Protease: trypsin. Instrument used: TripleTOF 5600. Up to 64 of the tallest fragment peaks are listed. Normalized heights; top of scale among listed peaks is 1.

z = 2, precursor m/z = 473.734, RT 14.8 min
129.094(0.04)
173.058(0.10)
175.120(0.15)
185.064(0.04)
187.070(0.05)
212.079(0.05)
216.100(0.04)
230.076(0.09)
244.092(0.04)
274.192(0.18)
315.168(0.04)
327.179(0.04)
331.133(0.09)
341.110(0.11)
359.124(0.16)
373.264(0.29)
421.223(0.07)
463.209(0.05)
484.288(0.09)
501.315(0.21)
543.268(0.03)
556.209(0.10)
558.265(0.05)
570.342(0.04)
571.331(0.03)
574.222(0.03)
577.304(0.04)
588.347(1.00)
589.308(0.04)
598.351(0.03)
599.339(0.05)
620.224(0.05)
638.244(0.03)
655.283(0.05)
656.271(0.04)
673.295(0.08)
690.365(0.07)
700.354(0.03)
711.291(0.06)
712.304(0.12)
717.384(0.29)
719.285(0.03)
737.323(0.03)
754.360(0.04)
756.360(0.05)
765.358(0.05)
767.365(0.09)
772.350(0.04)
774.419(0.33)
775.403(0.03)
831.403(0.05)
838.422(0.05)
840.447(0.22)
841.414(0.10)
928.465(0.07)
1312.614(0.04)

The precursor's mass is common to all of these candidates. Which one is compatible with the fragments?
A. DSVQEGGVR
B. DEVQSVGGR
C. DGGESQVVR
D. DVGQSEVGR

(C)

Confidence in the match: almost certain
Fragment matches: y1 = 175.120, y2 = 274.192, y3 = 373.264, y4 = 501.315, y5 = 588.347, y6 = 717.384, y7 = 774.419, b2 = 173.058, b3 = 230.076, b4 = 359.124, b6 = 574.222, b7 = 673.295, b8 = 772.350, y4-NH3 = 484.288, y5-H2O = 570.342, y5-NH3 = 571.331, y6-NH3 = 700.354, b4-H2O = 341.110, b6-H2O = 556.209, b7-H2O = 655.283, int GE = 187.070, int SQ = 216.100, int GGE = 244.092, int SQV = 315.168